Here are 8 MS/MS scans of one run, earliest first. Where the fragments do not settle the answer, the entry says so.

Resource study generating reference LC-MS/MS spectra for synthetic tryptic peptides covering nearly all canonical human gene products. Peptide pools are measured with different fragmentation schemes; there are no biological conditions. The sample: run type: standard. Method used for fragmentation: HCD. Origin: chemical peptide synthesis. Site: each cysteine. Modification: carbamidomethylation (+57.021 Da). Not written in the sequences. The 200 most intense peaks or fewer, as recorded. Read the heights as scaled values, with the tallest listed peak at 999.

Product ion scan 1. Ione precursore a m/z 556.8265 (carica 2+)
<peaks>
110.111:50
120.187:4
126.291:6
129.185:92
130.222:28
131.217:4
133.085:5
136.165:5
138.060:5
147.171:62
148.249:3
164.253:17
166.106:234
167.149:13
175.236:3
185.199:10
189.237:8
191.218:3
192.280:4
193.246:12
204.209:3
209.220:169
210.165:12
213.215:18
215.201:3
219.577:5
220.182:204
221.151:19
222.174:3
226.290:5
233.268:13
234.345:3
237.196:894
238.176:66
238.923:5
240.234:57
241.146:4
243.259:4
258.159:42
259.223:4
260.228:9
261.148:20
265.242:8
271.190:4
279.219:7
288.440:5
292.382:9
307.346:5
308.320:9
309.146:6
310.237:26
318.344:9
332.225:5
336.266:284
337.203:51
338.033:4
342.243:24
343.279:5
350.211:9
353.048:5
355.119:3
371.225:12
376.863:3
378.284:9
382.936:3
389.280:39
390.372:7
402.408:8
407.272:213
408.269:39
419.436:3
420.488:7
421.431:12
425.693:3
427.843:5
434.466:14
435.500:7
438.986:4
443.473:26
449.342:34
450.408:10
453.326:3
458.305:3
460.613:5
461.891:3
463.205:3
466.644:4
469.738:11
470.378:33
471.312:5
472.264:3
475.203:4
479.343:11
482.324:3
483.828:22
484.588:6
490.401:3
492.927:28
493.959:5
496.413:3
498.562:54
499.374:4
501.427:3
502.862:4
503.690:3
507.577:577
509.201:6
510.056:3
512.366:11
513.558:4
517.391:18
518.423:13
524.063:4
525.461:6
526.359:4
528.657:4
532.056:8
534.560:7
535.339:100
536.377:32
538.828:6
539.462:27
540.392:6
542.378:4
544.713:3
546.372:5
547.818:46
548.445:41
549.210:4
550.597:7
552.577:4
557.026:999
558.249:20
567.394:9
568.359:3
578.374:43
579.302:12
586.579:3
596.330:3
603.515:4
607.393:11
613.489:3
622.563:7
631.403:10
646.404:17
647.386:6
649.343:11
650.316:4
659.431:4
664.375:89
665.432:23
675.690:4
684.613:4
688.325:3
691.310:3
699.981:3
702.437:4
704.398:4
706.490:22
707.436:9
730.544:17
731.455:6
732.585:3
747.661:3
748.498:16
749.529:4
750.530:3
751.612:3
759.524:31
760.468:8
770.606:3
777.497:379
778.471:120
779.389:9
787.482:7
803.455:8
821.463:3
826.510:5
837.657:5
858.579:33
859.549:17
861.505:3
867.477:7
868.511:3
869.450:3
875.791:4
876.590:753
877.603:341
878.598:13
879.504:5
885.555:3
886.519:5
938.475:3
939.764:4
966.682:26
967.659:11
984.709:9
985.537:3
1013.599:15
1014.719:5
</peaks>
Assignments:
y5	664.375
prec-18^2	547.818
Best hit: VHVIEKPYK (toss-up)

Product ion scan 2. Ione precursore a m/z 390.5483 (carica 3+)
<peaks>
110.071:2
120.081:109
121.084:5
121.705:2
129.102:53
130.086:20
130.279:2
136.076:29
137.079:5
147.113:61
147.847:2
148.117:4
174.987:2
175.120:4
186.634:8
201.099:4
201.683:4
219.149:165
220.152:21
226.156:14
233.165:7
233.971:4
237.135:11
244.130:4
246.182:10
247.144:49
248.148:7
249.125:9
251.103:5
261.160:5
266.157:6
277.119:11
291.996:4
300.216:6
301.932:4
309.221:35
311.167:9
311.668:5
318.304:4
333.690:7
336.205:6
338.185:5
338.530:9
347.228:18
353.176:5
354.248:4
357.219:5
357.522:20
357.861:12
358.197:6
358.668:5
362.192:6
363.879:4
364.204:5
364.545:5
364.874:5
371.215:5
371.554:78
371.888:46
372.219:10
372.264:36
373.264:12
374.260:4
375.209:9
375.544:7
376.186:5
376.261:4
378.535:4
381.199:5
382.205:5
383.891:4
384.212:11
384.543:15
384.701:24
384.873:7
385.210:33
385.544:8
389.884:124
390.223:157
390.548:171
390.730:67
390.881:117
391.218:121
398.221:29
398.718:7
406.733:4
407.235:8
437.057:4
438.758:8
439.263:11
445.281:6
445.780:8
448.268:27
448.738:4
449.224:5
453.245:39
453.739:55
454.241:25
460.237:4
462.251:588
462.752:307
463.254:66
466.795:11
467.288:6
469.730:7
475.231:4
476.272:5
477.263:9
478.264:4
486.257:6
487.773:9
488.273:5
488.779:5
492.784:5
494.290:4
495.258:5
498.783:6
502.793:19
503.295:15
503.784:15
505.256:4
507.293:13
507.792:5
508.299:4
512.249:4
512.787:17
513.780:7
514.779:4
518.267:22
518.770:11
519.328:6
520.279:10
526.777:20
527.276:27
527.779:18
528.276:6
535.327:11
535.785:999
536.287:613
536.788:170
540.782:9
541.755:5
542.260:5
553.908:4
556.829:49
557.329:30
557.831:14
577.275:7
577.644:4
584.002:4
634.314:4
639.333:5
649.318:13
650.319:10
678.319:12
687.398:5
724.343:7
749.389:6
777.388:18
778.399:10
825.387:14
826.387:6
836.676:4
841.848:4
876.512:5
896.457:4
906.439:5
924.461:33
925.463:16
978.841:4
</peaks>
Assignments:
y1 +K	147.113
y2 +V	246.182
y3 +T	347.228
y4 +E	476.272
y5 +Y	639.333
y6^2 +R	398.221
y7^2 +Q	462.251
y8^2 +F	535.785
b2 +VF	247.144
b4^2 +QR	266.157
b7 +YET	924.461
y1-18	129.102
y1-17	130.086
y5-18^2	311.167
y7-18^2	453.245
y7-17^2	453.739
y8-18^2	526.777
y8-17^2	527.276
b7-18	906.439
a2	219.149
a7	896.457
prec-18^3	384.543
prec^3	390.548
QRYE internal	577.275
F immonium	120.081
Y immonium	136.076
F immonium+i	121.084
Y immonium+i	137.079
y1+i	148.117
a2+i	220.152
b2+i	248.148
y5-18^2+i	311.668
prec^3+i	390.881
prec^3+2i	391.218
y7-17^2+i	454.241
y7^2+i	462.752
y7^2+2i	463.254
y8-17^2+i	527.779
y8-17^2+2i	528.276
y8^2+i	536.287
y8^2+2i	536.788
b7+i	925.463
Best hit: VFQRYETVK (near certain)
Formula: C54H84N14O15
Mass error: -0.8 ppm

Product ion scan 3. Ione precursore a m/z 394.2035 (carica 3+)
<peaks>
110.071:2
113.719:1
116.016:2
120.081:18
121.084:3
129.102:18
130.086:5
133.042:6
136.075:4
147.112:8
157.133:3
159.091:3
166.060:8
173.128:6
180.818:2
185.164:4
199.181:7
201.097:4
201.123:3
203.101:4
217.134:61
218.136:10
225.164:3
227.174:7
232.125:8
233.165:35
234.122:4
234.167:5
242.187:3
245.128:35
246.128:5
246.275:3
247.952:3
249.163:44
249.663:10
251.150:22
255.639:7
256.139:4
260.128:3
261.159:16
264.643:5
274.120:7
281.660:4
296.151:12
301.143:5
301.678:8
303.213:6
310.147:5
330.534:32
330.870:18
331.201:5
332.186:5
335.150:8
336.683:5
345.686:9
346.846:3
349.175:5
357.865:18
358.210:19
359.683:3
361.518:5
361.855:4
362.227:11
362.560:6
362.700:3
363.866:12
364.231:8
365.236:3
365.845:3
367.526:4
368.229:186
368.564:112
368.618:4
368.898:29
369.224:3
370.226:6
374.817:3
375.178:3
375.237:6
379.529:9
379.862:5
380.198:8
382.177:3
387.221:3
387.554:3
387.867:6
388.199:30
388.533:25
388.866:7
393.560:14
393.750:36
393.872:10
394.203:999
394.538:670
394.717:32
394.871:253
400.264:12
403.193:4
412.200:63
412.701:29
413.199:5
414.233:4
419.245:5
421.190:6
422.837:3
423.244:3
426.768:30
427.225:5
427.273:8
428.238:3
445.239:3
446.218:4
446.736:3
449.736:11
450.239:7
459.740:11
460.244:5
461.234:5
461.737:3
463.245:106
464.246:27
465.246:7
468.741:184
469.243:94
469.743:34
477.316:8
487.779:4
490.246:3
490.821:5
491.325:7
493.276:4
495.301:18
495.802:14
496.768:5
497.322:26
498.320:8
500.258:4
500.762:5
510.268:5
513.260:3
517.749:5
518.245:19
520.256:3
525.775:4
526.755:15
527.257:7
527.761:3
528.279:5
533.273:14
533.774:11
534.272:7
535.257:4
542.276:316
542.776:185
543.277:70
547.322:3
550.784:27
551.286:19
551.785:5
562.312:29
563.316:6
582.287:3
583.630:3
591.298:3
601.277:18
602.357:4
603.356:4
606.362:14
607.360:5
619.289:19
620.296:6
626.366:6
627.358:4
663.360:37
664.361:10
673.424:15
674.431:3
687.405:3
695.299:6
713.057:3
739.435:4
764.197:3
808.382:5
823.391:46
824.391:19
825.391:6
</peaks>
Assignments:
y1 +K	147.112
y2 +R	303.213
y3 +C	463.245
y3^2	232.125
y4 +V	562.312
y4^2	281.660
y5 +T	663.360
y5^2	332.186
y6 +C	823.391
y6^2	412.200
y7^2 +I	468.741
y8^2 +F	542.276
y8^3	361.855
b2 +PF	245.128
b3 +I	358.210
b4 +C	518.245
b5 +T	619.289
b8^2 +VCR	517.749
y1-18	129.102
y1-17	130.086
y3-17	446.218
y6-18^2	403.193
y7-18^2	459.740
y8-18^2	533.273
b5-18	601.277
a2	217.134
a4	490.246
a5	591.298
prec-18^3	388.199
prec^3	394.203
TV-28 internal	173.128
TV internal	201.123
FI-28 internal	233.165
IC-28 internal	246.128
FI internal	261.159
IC internal	274.120
FIC internal	421.190
F immonium	120.081
C(cam) immonium	133.042
F immonium+i	121.084
a2+i	218.136
FI-28 internal+i	234.167
prec-18^3+i	388.533
prec-18^3+2i	388.866
prec^3+i	394.538
prec^3+2i	394.871
y6^2+i	412.701
y6^2+2i	413.199
y7-18^2+i	460.244
y3+i	464.246
y3+2i	465.246
y7^2+i	469.243
y7^2+2i	469.743
y8-18^2+i	533.774
y8-18^2+2i	534.272
y8^2+i	542.776
y8^2+2i	543.277
y4+i	563.316
b5+i	620.296
y5+i	664.361
y6+i	824.391
y6+2i	825.391
Best hit: PFICTVCRK (near certain)
Formula: C51H85N15O13S2
Mass error: -0.5 ppm

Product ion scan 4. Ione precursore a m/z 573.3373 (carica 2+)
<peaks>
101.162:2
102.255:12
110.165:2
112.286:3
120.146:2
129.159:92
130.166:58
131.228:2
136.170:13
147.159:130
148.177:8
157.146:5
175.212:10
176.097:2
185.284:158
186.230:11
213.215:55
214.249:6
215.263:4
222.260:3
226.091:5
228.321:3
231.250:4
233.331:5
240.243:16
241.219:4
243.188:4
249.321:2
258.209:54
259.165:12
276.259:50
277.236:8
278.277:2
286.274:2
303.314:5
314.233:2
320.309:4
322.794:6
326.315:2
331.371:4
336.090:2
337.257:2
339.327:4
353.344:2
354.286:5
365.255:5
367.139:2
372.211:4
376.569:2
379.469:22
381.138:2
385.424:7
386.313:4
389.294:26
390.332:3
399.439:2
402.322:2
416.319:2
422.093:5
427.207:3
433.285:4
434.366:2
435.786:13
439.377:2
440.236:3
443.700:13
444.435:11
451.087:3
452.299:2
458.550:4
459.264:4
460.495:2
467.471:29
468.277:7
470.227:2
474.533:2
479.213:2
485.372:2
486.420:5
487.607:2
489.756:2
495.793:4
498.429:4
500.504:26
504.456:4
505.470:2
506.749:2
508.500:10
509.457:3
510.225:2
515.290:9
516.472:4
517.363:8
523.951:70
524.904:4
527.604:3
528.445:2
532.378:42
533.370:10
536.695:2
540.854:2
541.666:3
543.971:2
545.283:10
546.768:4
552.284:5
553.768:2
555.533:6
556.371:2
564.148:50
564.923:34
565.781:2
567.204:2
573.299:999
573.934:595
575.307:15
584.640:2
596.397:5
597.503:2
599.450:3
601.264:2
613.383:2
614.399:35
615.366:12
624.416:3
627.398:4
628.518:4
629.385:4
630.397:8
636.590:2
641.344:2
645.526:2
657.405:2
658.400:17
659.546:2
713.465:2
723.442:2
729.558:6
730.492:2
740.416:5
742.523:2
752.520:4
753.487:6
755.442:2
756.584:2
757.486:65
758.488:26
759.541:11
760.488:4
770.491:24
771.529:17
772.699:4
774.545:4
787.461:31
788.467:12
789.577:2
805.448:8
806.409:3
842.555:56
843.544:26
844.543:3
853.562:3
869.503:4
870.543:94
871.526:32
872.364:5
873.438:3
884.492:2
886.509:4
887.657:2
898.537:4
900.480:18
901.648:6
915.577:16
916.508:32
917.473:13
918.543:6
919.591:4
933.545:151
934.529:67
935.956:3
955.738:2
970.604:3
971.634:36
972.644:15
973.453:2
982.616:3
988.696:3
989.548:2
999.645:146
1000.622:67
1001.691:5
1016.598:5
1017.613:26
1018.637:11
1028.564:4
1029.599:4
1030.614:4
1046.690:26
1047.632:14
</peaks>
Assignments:
b5	629.385
y3-17	372.211
b4-17	515.290
b6-17	740.416
Best hit: VLYRPQLEK (toss-up)

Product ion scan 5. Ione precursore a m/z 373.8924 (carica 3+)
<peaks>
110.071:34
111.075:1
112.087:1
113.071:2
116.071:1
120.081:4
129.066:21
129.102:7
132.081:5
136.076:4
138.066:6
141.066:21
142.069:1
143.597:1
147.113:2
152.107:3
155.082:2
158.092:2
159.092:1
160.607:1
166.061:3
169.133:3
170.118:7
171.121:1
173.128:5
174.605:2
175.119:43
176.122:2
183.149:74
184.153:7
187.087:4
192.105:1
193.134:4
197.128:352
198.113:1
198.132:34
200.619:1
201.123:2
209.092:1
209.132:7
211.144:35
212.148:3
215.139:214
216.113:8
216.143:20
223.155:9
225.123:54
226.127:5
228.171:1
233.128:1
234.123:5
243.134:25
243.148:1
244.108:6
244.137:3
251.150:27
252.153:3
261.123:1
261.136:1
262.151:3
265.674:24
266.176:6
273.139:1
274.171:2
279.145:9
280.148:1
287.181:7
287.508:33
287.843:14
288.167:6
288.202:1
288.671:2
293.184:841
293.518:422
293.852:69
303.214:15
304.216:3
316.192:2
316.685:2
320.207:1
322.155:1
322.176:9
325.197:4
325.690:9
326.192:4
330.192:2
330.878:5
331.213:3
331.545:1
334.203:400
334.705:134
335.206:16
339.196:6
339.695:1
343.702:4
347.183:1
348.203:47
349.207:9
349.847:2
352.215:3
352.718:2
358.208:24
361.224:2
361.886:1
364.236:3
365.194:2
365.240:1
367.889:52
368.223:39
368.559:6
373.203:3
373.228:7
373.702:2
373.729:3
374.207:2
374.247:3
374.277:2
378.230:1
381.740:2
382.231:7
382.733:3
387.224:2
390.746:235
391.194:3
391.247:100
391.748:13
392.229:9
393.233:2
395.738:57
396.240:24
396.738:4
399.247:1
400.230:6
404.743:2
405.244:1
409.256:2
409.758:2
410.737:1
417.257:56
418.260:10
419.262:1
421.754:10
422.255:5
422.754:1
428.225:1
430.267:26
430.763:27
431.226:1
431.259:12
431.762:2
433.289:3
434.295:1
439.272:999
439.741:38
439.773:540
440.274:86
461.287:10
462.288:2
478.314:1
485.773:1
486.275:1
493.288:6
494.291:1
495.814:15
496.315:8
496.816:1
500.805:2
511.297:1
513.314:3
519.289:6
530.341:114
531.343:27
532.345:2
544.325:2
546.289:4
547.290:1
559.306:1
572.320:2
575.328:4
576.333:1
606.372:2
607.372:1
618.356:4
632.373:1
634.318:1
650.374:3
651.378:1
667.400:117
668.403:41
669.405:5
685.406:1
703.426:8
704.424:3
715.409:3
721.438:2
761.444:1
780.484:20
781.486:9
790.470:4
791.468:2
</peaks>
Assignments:
y1 +R	175.119
y2 +K	303.214
y3 +N	417.257
y3^2	209.132
y4 +L	530.341
y4^2	265.674
y5 +H	667.400
y5^2	334.203
y6 +L	780.484
y6^2	390.746
y7^2 +P	439.272
y7^3	293.184
y8^2 +L	495.814
y8^3	330.878
b2 +EL	243.134
b6^2	352.215
y1-17	158.092
y2-17^2	143.597
y3-18	399.247
y3-17	400.230
y3-17^2	200.619
y4-17	513.314
y5-17	650.374
y5-17^2	325.690
y6-17^2	382.231
y7-17^2	430.763
b2-18	225.123
b3-18	322.176
b5-18	572.320
b6-18	685.406
a2	215.139
prec-18^3	367.889
LP-28 internal	183.149
LP internal	211.144
LH-28 internal	223.155
LH internal	251.150
PLH internal	348.203
LHL internal	364.236
HLN internal	365.194
LPLH internal	461.287
HLNK internal	493.288
PLHLN internal	575.328
PLHLNK internal	703.426
H immonium	110.071
R-17 immonium	112.087
H immonium+i	111.075
y1+i	176.122
LP-28 internal+i	184.153
LP internal+i	212.148
a2+i	216.143
b2-18+i	226.127
b2+i	244.137
LH internal+i	252.153
y4^2+i	266.176
y7^3+i	293.518
y7^3+2i	293.852
y2+i	304.216
y5-17^2+i	326.192
y8^3+i	331.213
y8^3+2i	331.545
y5^2+i	334.705
y5^2+2i	335.206
PLH internal+i	349.207
b6^2+i	352.718
LHL internal+i	365.240
prec-18^3+i	368.223
prec-18^3+2i	368.559
y6-17^2+i	382.733
y6^2+i	391.247
y6^2+2i	391.748
y3+i	418.260
y3+2i	419.262
y7^2+i	439.773
y7^2+2i	440.274
LPLH internal+i	462.288
HLNK internal+i	494.291
y8^2+i	496.315
y8^2+2i	496.816
y4+i	531.343
y4+2i	532.345
PLHLN internal+i	576.333
y5-17+i	651.378
y5+i	668.403
y5+2i	669.405
PLHLNK internal+i	704.424
y6+i	781.486
Best hit: ELPLHLNKR (near certain)
Formula: C50H86N16O13
Mass error: -0.6 ppm

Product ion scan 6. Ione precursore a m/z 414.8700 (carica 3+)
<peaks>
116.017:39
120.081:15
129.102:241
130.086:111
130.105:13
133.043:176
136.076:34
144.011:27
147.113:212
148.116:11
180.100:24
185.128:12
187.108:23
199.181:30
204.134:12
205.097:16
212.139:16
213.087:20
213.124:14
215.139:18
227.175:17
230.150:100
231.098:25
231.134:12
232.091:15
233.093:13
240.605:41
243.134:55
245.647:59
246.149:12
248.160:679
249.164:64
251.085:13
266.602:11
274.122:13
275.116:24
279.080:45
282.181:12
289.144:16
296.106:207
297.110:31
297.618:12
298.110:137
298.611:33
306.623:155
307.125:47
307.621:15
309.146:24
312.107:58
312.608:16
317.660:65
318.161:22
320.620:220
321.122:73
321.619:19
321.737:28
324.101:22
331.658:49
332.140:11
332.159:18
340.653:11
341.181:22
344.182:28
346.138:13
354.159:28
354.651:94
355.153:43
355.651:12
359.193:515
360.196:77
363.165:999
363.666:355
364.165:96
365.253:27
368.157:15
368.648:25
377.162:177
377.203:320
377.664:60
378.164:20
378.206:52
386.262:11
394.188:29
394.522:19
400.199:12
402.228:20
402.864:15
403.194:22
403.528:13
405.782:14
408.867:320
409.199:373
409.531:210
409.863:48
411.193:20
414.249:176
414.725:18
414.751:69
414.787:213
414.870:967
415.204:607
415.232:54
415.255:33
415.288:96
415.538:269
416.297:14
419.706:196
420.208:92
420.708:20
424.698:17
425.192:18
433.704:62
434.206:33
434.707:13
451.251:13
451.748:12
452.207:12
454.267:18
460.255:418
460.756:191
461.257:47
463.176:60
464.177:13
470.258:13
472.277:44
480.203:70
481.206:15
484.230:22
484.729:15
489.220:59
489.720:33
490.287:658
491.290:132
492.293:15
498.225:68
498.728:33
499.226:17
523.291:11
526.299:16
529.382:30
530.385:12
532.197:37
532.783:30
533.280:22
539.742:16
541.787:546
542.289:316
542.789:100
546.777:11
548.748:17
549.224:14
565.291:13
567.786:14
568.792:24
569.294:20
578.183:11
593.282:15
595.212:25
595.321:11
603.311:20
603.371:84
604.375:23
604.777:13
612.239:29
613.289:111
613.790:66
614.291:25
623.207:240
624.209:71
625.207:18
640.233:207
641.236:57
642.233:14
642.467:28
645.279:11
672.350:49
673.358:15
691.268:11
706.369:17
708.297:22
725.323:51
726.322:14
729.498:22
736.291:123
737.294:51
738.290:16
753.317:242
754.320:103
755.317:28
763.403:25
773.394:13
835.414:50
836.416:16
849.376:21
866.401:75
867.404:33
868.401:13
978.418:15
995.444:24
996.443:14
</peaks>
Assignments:
y1 +K	147.113
y2 +T	248.160
y3 +E	377.203
y4 +L	490.287
y4^2	245.647
y5 +L	603.371
y6 +C	763.403
y7^2 +R	460.255
y8^2 +Y	541.787
b2 +CY	324.101
b3 +R	480.203
b3^2	240.605
b4 +C	640.233
b4^2	320.620
b5 +L	753.317
b5^2	377.162
b6 +L	866.401
b6^2	433.704
b7 +E	995.444
b7^2	498.225
b8^2 +T	548.748
y1-18	129.102
y1-17	130.086
y2-18	230.150
y2-17	231.134
y3-18	359.193
y3-18^2	180.100
y4-18	472.277
y7-18^2	451.251
y8-18^2	532.783
b3-17	463.176
b3-17^2	232.091
b4-17	623.207
b4-17^2	312.107
b5-17	736.291
b5-18^2	368.157
b5-17^2	368.648
b6-17	849.376
b6-18^2	424.698
b6-17^2	425.192
b7-17	978.418
b7-18^2	489.220
b8-18^2	539.742
a1	133.043
a2	296.106
a3	452.207
a4	612.239
a5	725.323
prec-18^3	408.867
prec-17^3	409.199
prec^3	414.870
LL-28 internal	199.181
ET-18 internal	213.087
LE-28 internal	215.139
LL internal	227.175
ET internal	231.098
LE internal	243.134
CL internal	274.122
LET internal	344.182
YRCL internal	593.282
Y immonium	136.076
y1-18+i	130.105
y1+i	148.116
y4^2+i	246.149
y2+i	249.164
a2+i	297.110
b4-17^2+i	312.608
b4^2+i	321.122
y3-18+i	360.196
b5^2+i	377.664
b5^2+2i	378.164
y3+i	378.206
prec-17^3+i	409.531
prec-17^3+2i	409.863
prec^3+i	415.204
b6^2+i	434.206
b6^2+2i	434.707
y7^2+i	460.756
y7^2+2i	461.257
b3-17+i	464.177
b3+i	481.206
b7-18^2+i	489.720
y4+i	491.290
y4+2i	492.293
b7^2+i	498.728
b7^2+2i	499.226
y8-18^2+i	533.280
y8^2+i	542.289
y8^2+2i	542.789
y5+i	604.375
b4-17+i	624.209
b4-17+2i	625.207
b4+i	641.236
b4+2i	642.233
a5+i	726.322
b5-17+i	737.294
b5+i	754.320
b5+2i	755.317
b6+i	867.404
b6+2i	868.401
b7+i	996.443
Best hit: CYRCLLETK (near certain)
Formula: C52H87N15O16S2
Mass error: -1.2 ppm

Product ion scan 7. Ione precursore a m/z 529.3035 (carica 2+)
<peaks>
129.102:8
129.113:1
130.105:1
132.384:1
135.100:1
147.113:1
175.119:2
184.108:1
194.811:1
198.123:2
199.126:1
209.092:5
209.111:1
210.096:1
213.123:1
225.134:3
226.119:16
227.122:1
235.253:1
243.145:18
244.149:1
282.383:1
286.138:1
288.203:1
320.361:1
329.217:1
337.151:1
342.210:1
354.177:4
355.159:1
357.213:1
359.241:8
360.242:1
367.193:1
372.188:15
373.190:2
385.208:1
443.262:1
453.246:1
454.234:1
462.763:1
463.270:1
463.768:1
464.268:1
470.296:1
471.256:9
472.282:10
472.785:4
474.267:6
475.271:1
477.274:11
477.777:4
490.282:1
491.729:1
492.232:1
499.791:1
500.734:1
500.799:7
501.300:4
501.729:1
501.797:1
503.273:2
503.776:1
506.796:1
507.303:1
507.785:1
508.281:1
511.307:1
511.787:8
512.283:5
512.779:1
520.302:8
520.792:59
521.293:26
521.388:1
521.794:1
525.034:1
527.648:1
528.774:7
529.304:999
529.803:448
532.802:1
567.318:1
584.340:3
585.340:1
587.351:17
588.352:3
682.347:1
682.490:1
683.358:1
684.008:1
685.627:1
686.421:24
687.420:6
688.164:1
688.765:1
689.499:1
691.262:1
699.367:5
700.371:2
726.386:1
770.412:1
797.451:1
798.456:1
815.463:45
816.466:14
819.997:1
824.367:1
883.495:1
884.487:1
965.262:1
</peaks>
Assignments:
y1 +R	175.119
y2 +L	288.203
y3 +A	359.241
y4 +D	474.267
y5 +I	587.351
y6 +V	686.421
y7 +E	815.463
y8^2 +K	472.282
b2 +NK	243.145
b3 +E	372.188
b4 +V	471.256
b5 +I	584.340
b6 +D	699.367
b7 +A	770.412
b8 +L	883.495
y3-17	342.210
y7-18	797.451
b2-18	225.134
b2-17	226.119
b3-18	354.177
b3-17	355.159
b4-18	453.246
b4-17	454.234
b5-17	567.318
b6-17	682.347
a4	443.262
prec-18^2	520.302
prec-17^2	520.792
prec^2	529.304
KEV internal	357.213
KEVI internal	470.296
R immonium	129.113
b2-17+i	227.122
b2+i	244.149
y3+i	360.242
b3+i	373.190
y8^2+i	472.785
y4+i	475.271
prec-17^2+i	521.293
prec-17^2+2i	521.794
prec^2+i	529.803
b5+i	585.340
y5+i	588.352
y6+i	687.420
b6+i	700.371
y7-18+i	798.456
y7+i	816.466
Best hit: NKEVIDALR (near certain)
Formula: C45H80N14O15
Mass error: -0.3 ppm

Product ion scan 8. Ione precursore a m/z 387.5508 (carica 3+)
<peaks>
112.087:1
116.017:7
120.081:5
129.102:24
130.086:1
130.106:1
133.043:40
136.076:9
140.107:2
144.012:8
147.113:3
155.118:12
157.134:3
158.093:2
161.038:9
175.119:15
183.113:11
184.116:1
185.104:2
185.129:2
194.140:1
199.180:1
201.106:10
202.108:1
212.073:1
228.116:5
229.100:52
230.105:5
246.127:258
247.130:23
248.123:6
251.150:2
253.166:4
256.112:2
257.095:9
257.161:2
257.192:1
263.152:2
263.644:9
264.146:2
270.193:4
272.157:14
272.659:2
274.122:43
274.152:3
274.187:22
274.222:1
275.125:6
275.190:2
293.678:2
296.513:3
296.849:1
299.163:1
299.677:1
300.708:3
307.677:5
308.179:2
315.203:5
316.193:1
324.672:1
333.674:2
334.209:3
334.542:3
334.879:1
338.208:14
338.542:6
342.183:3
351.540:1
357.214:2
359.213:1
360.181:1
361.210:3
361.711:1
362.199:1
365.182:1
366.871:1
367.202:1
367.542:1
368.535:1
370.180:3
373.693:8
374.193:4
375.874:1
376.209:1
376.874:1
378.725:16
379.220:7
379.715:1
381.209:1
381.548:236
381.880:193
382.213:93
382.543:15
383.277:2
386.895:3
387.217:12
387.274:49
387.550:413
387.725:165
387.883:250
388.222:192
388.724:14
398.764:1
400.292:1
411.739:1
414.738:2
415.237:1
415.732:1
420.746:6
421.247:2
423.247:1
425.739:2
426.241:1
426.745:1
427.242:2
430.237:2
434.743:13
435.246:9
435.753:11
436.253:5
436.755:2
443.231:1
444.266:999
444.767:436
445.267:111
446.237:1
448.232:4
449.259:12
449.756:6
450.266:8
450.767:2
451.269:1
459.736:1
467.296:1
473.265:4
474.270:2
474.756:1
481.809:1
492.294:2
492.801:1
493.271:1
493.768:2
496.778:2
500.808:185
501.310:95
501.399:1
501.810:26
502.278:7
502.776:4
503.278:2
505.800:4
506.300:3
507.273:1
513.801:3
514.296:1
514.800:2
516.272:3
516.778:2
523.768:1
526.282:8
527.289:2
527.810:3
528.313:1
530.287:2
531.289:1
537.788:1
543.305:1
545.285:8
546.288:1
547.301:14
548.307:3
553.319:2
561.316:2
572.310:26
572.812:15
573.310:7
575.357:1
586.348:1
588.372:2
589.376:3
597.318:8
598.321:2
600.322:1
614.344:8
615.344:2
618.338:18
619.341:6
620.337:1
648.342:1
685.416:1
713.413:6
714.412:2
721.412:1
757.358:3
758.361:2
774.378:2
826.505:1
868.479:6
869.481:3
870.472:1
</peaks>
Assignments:
y1 +R	175.119
y2 +V	274.187
y3^2 +L	194.140
y4 +C	547.301
y4^2	274.152
y5 +A	618.338
y7^2 +LR	444.266
y7^3	296.513
y8^2 +I	500.808
y8^3	334.209
b2 +CI	274.122
b4 +LR	543.305
b4^2	272.157
b5 +A	614.344
b5^2	307.677
b6 +C	774.378
b8^2 +LV	493.768
y1-17	158.093
y2-17	257.161
y7-17^2	435.753
y8-17^2	492.294
b2-18	256.112
b4-17	526.282
b4-18^2	263.152
b4-17^2	263.644
b5-17	597.318
b5-17^2	299.163
a1	133.043
a2	246.127
a3	359.213
a5	586.348
prec-18^3	381.548
prec^3	387.550
LR internal	270.193
ILR internal	383.277
R-17 immonium	112.087
a2+i	247.130
b4-17^2+i	264.146
b4^2+i	272.659
y2+i	275.190
y7^3+i	296.849
b5^2+i	308.179
y8^3+i	334.542
y8^3+2i	334.879
prec-18^3+i	381.880
prec-18^3+2i	382.213
prec^3+i	387.883
y7-17^2+i	436.253
y7-17^2+2i	436.755
y7^2+i	444.767
y7^2+2i	445.267
y8-17^2+i	492.801
y8^2+i	501.310
y8^2+2i	501.810
b4-17+i	527.289
y4+i	548.307
b5-17+i	598.321
b5+i	615.344
y5+i	619.341
Best hit: CILRACLVR (near certain)
Formula: C48H89N17O12S2
Mass error: -1.1 ppm